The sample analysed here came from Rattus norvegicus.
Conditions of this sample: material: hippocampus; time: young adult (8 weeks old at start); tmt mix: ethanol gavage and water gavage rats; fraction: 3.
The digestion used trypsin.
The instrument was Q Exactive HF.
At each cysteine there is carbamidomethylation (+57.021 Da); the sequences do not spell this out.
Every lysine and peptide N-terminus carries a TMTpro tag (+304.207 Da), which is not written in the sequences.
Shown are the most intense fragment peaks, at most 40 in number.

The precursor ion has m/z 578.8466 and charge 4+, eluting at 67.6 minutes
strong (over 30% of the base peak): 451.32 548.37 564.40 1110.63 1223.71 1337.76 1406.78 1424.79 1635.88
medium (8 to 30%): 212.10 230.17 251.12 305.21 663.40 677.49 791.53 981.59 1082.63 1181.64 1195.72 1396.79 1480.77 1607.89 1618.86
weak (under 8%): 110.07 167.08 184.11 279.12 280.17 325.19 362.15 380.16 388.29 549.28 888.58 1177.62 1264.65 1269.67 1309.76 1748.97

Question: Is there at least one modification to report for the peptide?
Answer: No modifications to list.

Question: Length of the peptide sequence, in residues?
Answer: Peptide length = 12 residues.

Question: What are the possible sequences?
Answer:
1. EDKEINSPNLLK (prob. 99%)

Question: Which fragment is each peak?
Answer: y1 +K at 451.32; y2 +L at 564.40; y3 +L at 677.49; y4 +N at 791.53; y5 +P at 888.58; b2 +ED at 549.28; b3 +K at 981.59; b4 +E at 1110.63; b5 +I at 1223.71; b6 +N at 1337.76; b7 +S at 1424.79; b9 +PN at 1635.88; b10 +L at 1748.97; b7-H2O at 1406.78; b9-NH3 at 1618.86; a4 at 1082.63; a5 at 1195.72; a6 at 1309.76; a7 at 1396.79; a9 at 1607.89; PN-CO internal at 184.11; PN internal at 212.10; PNL internal at 325.19; intact tag at 305.21

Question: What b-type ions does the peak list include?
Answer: b2, b3, b4, b5, b6, b7, b9 and b10.

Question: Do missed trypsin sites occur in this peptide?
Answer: 1 missed: after K3.

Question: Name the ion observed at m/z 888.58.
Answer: m/z 888.58 is labelled y5, which refers to the last 5 residues (PNLLK), charge 1+.